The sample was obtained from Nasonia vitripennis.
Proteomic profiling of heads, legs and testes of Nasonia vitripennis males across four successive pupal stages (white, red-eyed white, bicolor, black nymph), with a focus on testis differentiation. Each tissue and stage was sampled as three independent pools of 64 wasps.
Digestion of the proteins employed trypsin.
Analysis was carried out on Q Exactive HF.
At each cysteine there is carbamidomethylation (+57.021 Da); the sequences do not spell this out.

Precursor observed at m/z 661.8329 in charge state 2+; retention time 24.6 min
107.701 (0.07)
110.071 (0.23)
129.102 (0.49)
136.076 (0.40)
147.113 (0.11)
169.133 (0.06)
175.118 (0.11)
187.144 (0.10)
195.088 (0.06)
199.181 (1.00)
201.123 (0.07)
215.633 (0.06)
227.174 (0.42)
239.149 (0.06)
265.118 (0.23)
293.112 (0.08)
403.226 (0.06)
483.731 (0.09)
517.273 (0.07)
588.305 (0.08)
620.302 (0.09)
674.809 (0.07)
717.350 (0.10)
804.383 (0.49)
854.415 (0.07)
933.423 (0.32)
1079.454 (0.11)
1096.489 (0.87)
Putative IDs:
#1 IIYESEANQQK	near certain
Modified residues: none | Mass error: -0.1 ppm | Bonds covered: 8 of 10 | Taxon: Nasonia vitripennis | Order not fixed by the main ion series: none
Fragment assignments: 199.181: a2, 1096.489: y9, 804.383: y7, 129.102: y1-H2O, 227.174: b2, 136.076: imm. Y, 933.423: y8, 265.118: internal YE-CO, 147.113: y1, 1079.454: y9-NH3, 717.350: y6, 293.112: internal YE, 588.305: y5, 517.273: y4, 403.226: y3